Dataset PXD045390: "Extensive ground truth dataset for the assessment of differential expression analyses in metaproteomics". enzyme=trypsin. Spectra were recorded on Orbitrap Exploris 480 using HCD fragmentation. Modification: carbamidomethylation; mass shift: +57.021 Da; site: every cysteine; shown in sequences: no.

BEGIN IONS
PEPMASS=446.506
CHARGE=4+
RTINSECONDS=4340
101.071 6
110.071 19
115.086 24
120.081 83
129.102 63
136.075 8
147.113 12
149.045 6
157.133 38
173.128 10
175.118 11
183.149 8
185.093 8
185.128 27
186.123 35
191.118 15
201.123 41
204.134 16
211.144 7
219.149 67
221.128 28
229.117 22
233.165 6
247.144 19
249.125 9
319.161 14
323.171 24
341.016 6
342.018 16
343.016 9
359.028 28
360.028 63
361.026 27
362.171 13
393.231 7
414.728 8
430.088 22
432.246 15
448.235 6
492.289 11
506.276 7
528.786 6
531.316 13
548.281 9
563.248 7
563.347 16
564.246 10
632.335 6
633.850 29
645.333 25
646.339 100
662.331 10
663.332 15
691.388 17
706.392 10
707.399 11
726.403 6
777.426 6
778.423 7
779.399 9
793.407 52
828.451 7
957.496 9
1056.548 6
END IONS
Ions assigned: y1 at 175.118, y3 at 393.231, y4 at 492.289, y6 at 691.388, y7 at 828.451, y7++ at 414.728, y8 at 957.496, y9 at 1056.548, y9++ at 528.786, y11++ at 633.850, y13++ at 726.403, b2 at 185.128, a2 at 157.133, imm. Q at 101.071, imm. H at 110.071, imm. F at 120.081
Peptide matches:
#1 IAFGKPIVEHQAVAFR, probability 0.99
Modifications: none | Chemical formula: C84H131N23O20 | Explained intensity: 23% | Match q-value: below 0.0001 | Protein: 3-sulfinopropanoyl-CoA desulfinase (pRL100302, Q1M7K2) | Position in protein: 267-282 | Organism: Rhizobium johnstonii | Precursor neutral mass: 1781.995 Da | Order taken from the database: I1-A2, G4-K5, P6-I7, Q11-A12, A14-F15
Looks chimeric with: VFDVIDGK (2+), giving y1 at 147.113, y2 at 204.134, b2 at 247.144, y3 at 319.161, b3 at 362.171, y4 at 432.246, y5 at 531.316, y6 at 646.339, y7 at 793.407